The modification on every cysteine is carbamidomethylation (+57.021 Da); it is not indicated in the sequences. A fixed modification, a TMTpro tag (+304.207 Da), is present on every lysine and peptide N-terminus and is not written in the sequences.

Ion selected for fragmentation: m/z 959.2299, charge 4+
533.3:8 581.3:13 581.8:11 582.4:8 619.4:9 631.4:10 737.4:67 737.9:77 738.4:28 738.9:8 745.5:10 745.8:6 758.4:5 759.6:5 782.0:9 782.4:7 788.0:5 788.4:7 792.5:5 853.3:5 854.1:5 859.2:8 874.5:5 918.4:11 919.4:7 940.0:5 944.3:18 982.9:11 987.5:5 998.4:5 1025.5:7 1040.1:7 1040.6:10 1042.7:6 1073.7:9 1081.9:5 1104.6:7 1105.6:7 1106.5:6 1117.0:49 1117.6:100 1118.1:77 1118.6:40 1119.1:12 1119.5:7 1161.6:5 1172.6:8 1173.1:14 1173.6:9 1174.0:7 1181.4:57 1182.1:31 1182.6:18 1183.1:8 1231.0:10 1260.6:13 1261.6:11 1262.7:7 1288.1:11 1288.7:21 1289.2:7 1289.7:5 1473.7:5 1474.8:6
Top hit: LDPQCWGVNVQPYSGSPANFAVYTALVEPHGR - highly likely
Modifications: only the fixed ones; Elemental formula: C167[13C]7H258N44[15N]2O50S; Theoretical neutral mass: 3832.8956 Da; Precursor error: -1.3 ppm; Matched intensity: 28%; Cleavages seen: 9 of 31; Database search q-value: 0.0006
Identified fragments: 533.3 [b2+], 581.3 [y16+++ or b7++], 737.4 [b10++], 745.5 [y21+++], 758.4 [b4+], 918.4 [b5+], 919.4 [b5+ isotope], 1104.6 [b6+], 1117.0 [y21++], 1161.6 [b7+], 1181.4 [y22++], 1231.0 [y23++], 1260.6 [b8+], 1288.1 [y24++ or b21-H2O++], 1473.7 [b10+]

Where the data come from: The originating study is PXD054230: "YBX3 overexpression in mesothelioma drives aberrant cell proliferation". The sample material stems from Homo sapiens. Recorded for this sample: material: cultured cells; mixed conditions: mesothelioma patient-derived cell lines 7T, 8T, 13T and healthy primary control cells. Proteins were digested with trypsin. The mass spectrometer used was Orbitrap Fusion Lumos, with CID as the fragmentation method. Expect fragment mass errors of up to 0.5 m/z.